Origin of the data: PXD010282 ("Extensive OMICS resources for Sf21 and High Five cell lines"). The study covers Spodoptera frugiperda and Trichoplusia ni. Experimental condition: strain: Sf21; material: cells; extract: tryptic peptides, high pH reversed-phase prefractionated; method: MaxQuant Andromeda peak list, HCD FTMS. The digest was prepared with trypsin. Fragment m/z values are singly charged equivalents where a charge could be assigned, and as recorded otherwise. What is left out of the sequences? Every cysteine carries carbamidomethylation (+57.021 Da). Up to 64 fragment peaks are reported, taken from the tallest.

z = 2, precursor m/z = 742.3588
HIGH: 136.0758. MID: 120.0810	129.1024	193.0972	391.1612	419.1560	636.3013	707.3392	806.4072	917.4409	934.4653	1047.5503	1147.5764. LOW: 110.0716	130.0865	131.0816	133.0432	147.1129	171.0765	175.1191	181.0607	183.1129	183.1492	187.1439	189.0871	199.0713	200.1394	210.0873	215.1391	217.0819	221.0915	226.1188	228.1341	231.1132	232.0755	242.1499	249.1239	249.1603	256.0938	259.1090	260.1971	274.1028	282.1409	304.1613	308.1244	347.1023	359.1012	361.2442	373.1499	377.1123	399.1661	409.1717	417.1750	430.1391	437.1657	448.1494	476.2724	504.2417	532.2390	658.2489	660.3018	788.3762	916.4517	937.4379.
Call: ESGYLQVACDTLK (99%)
Chemical formula: C63H102N16O23S; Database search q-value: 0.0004; Neutral mass: 1482.703 Da
Identified fragments:
ion	m/z
y1 +K	147.1129
y2 +L	260.1971
y3 +T	361.2442
y4 +D	476.2724
y5 +C	636.3013
y6 +A	707.3392
y7 +V	806.4072
y8 +Q	934.4653
y9 +L	1047.5503
b2 +ES	217.0819
b3 +G	274.1028
b4 +Y	437.1657
y1-18	129.1024
y1-17	130.0865
y8-18	916.4517
y8-17	917.4409
b2-18	199.0713
b3-18	256.0938
b4-18	419.1560
b5-18	532.2390
b6-18	660.3018
a2	189.0871
a4	409.1717
internal TL-28	187.1439
internal GY-28	193.0972
internal QV-28	200.1394
internal TL	215.1391
internal GY	221.0915
internal QV	228.1341
internal AC	232.0755
internal LQ	242.1499
internal SGY	308.1244
internal ACD	347.1023
internal CDT-18	359.1012
internal CDT	377.1123
internal ACDT	448.1494
imm. C(cam)	133.0432
imm. Y	136.0758